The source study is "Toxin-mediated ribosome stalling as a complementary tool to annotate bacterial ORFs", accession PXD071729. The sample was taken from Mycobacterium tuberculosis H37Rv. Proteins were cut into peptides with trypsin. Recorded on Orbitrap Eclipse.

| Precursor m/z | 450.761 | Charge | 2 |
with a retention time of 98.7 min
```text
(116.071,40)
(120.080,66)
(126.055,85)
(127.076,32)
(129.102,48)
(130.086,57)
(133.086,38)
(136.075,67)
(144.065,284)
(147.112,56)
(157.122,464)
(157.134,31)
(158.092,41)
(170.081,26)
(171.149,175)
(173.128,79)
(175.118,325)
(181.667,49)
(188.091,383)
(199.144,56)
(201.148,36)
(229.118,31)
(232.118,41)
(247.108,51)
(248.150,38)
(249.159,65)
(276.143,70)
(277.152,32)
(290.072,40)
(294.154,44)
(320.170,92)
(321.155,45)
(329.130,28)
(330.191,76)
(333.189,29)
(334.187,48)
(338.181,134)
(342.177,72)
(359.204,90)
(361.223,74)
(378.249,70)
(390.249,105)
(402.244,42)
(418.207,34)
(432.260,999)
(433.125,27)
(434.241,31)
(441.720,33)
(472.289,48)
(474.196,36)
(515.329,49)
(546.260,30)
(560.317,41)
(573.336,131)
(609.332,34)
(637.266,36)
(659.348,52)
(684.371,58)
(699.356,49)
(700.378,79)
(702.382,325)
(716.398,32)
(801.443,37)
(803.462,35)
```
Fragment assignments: 158.092 y1-NH3, 171.149 a2, 175.118 y1, 199.144 b2, 342.177 y3-NH3, 359.204 y3, 472.289 y4, 573.336 y5, 684.371 y6-H2O, 702.382 y6, 801.443 y7
Leading candidate: VVETIPSR (prob. 0.99)
Explained intensity: 23%
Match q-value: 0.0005
Protein: Sulfate adenylyltransferase subunit 2 (cysD, P9WIK1)
Observed mass: 899.507 Da
Order not fixed by the main ion series: P6-S7